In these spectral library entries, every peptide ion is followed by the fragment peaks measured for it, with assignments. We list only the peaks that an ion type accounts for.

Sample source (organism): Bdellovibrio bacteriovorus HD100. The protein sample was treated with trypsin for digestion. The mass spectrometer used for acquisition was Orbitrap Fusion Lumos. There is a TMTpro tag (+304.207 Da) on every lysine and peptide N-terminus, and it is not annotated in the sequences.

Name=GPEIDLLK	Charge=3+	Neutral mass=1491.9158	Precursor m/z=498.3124
m/z  I  ion
201.124  7  internal ID-CO
227.103  2  internal PE
229.118  13  internal ID
282.706  2  y2++
305.215  6  tag ion
362.236  26  b1
434.294  2  y1-NH3
451.320  100  y1
455.214  3  internal PEID
459.287  2  b2
560.337  8  a3
564.404  59  y2
588.331  96  b3
673.421  4  a4
677.489  9  y3
701.416  10  b4
792.514  5  y4
798.429  2  b5-H2O
816.441  93  b5
929.528  7  b6
END
Chance of being right: 0.99

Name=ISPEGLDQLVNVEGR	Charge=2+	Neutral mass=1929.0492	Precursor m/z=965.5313
m/z  I  ion
232.140  14  y2
244.092  10  internal DQ
305.214  24  tag ion
361.184  10  y3
390.302  48  a1
418.298  97  b1
477.337  10  a2
505.329  59  b2
512.235  9  internal PEGLD
574.295  13  y5
731.423  14  b4
788.446  19  b5
897.478  13  y8-NH3
901.532  12  b6
914.503  98  y8
956.521  24  prec-H2O++
1016.564  35  b7
1029.532  13  y9
1144.622  13  b8
1199.641  47  y11
1257.702  9  b9
1425.727  84  y13
1512.757  100  y14
1755.928  11  b14
END
Chance of being right: 0.99

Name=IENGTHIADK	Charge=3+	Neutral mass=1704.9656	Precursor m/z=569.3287
m/z  I  ion
110.071  86  Imm-H
223.155  10  internal HI-CO
251.150  6  internal HI
296.136  2  internal GTH
305.214  12  tag ion
390.304  5  a1
418.298  25  b1
451.319  34  y1
469.754  22  b6-H2O++
478.759  40  b6++
535.302  7  b7++
547.341  17  b2
566.347  35  y2
571.320  4  y8-H2O++
628.332  3  b9++
628.834  3  b9++ iso1
637.383  100  y3
661.384  10  b3
718.405  32  b4
750.466  32  y4
791.456  18  a5
801.441  38  b5-H2O
819.452  83  b5
887.524  6  y5
928.518  3  a6
938.497  3  b6-H2O
956.512  10  b6
END
Chance of being right: 0.99

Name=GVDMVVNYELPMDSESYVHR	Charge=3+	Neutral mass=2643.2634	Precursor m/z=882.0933
m/z  I  ion
136.075  11  Imm-Y
175.118  6  y1
201.105  6  internal PM-CO
214.118  5  internal VN
229.101  3  internal PM
250.118  6  internal NY-CO
278.113  8  internal NY
293.113  5  internal YE
295.151  3  y2-NH3
305.215  2  tag ion
312.177  4  y2
344.127  6  internal PMD
362.234  2  b1
377.180  3  internal VNY
407.155  8  internal NYE
431.158  3  internal PMDS
461.304  4  b2
574.306  5  y4
576.331  35  b3
610.770  20  y10++
661.340  15  y5
707.370  66  b4
778.443  7  a5
790.379  3  y6
806.438  97  b5
877.415  28  y7
905.506  34  b6
992.439  22  y8
1019.548  27  b7
1123.482  14  y9
1182.614  3  b8
1183.616  4  b8 iso1
1202.528  4  y10-H2O
1220.532  100  y10
1311.649  10  b9
1333.623  14  y11
1444.644  3  y12-H2O
1462.659  6  y12
1625.732  3  y13
END
Chance of being right: 0.99